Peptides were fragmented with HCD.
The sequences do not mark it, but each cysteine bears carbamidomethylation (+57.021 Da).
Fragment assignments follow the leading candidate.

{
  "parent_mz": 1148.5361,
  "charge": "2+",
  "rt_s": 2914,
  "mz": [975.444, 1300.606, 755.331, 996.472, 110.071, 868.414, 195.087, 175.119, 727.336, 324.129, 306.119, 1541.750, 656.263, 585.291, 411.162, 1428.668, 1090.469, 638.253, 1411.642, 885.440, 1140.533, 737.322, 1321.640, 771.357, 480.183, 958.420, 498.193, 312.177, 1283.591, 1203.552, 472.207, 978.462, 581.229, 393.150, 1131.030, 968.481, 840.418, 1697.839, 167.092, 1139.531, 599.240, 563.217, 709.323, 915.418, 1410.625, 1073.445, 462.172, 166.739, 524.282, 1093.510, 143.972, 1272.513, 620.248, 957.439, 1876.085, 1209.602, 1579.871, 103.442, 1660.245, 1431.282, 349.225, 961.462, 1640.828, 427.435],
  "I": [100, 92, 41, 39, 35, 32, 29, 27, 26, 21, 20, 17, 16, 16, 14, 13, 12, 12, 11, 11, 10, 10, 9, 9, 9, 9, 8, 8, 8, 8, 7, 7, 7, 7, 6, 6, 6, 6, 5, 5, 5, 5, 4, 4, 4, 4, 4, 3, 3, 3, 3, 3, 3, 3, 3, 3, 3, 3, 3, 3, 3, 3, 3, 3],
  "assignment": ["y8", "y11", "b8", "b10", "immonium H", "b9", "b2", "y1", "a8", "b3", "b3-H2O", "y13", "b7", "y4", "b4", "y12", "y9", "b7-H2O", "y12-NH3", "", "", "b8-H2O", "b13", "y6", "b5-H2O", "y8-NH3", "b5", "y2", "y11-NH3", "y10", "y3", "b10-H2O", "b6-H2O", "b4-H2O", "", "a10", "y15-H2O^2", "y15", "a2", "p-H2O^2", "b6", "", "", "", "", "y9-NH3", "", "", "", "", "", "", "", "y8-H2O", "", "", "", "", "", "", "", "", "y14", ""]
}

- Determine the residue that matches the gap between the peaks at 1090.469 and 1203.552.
  The observed gap, 113.083, agrees with the residue mass of leucine or isoleucine (L/I), 113.084.

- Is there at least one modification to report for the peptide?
  No reportable modification.

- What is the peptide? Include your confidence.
  HGESSTGVLQPLDGFGELCHR (99%)

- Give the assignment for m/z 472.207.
  The peak at m/z 472.207 is the ion y3, which here means the last 3 residues (CHR), charge 1+.

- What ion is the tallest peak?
  m/z 975.444 corresponds to y8, i.e. the last 8 residues (GFGELCHR), charge 1+.